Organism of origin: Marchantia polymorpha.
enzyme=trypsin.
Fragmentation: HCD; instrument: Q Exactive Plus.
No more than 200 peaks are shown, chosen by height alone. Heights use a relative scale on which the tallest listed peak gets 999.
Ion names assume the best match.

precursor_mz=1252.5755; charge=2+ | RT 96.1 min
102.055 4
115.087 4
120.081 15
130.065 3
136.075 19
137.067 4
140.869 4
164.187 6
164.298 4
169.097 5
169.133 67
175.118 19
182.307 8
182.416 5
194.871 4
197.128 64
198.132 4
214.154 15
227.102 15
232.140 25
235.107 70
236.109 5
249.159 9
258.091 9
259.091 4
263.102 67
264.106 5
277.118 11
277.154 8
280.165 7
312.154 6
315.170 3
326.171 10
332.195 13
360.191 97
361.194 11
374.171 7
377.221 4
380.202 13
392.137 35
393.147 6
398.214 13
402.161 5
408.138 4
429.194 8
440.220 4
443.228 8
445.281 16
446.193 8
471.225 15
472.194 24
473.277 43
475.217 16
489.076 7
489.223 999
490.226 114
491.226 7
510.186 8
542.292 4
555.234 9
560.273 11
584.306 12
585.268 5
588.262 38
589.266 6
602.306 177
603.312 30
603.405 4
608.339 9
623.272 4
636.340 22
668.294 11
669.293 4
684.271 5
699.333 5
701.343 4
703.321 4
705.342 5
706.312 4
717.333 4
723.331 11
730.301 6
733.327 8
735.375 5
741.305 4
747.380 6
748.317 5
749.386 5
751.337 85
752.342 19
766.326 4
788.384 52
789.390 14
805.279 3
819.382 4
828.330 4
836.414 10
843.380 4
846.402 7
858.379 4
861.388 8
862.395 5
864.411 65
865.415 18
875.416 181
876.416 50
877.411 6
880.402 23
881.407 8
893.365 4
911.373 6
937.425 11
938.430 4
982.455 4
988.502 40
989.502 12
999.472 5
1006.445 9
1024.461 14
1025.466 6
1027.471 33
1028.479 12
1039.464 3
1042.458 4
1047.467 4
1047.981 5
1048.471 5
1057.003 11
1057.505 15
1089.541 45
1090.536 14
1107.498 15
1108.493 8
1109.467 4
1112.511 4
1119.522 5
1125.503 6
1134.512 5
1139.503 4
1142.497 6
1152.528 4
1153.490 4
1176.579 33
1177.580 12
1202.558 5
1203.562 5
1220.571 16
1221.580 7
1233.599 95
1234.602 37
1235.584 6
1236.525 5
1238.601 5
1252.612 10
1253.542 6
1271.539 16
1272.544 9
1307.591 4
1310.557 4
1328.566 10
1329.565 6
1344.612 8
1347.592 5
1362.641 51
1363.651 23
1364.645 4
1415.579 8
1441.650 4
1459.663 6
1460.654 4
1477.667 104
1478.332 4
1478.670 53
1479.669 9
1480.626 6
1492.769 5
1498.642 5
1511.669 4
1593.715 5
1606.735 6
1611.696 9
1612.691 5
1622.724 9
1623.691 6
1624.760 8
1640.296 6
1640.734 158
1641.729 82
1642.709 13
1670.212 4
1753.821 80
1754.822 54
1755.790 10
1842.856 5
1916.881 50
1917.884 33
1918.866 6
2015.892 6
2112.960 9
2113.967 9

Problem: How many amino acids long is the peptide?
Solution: It has 21 residues.

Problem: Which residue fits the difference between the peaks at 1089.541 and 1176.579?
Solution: They sit 87.038 apart, and that matches serine (S) (residue mass 87.032).

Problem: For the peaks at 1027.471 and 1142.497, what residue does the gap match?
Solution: Measured gap 115.026 versus residue mass 115.027: a match to aspartate (D).

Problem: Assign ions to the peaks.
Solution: 175.118 is y1; 232.140 is y2; 489.223 is y4; 602.306 is y5; 788.384 is y6; 875.416 is y7; 988.502 is y8; 1089.541 is y9; 1176.579 is y10; 1233.599 is y11; 1362.641 is y12; 1477.667 is y13; 1640.734 is y14; 1753.821 is y15; 1916.881 is y16; 1057.003 is y18++; 263.102 is b2; 588.262 is b5; 864.411 is b7; 1027.471 is b8; 1142.497 is b9; 1271.539 is b10; 1328.566 is b11; 2112.960 is b18; 472.194 is y4-NH3; 1459.663 is y13-H2O; 1622.724 is y14-H2O; 999.472 is y17-H2O++; 1112.511 is y19-H2O++; 846.402 is b7-H2O; 1310.557 is b11-H2O; 1498.642 is b13-H2O; 235.107 is a2; 560.273 is a5; 836.414 is a7; 169.133 is int PV-CO; 197.128 is int PV; 227.102 is int EP; 249.159 is int YL-CO; 258.091 is int PC(+57.02); 277.118 is int FE; 277.154 is int YL; 326.171 is int EPV; 360.191 is int PVY; 374.171 is int FEP; 408.138 is int YDE; 440.220 is int YLY; 473.277 is int PVYL; 636.340 is int PVYLY; 102.055 is immonium E; 120.081 is immonium F; 136.075 is immonium Y; 198.132 is int PV iso1; 236.109 is a2 iso1; 264.106 is b2 iso1; 361.194 is int PVY iso1; 490.226 is y4 iso1; 491.226 is y4 iso2; 589.266 is b5 iso1; 603.312 is y5 iso1; 789.390 is y6 iso1; 865.415 is b7 iso1; 876.416 is y7 iso1; 989.502 is y8 iso1; 1028.479 is b8 iso1; 1057.505 is y18++ iso1; 1090.536 is y9 iso1; 1177.580 is y10 iso1; 1234.602 is y11 iso1; 1272.544 is b10 iso1; 1329.565 is b11 iso1; 1363.651 is y12 iso1; 1364.645 is y12 iso2; 1478.670 is y13 iso1; 1479.669 is y13 iso2; 1641.729 is y14 iso1; 1754.822 is y15 iso1; 1917.884 is y16 iso1; 2113.967 is b18 iso1

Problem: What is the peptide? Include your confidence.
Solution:
1) DFEPVYLYDEGSTISWIPC(+57.02)GR [firm]

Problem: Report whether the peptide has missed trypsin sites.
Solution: Zero missed sites.

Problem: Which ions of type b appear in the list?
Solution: b2, b5, b7, b8, b9, b10, b11 and b18.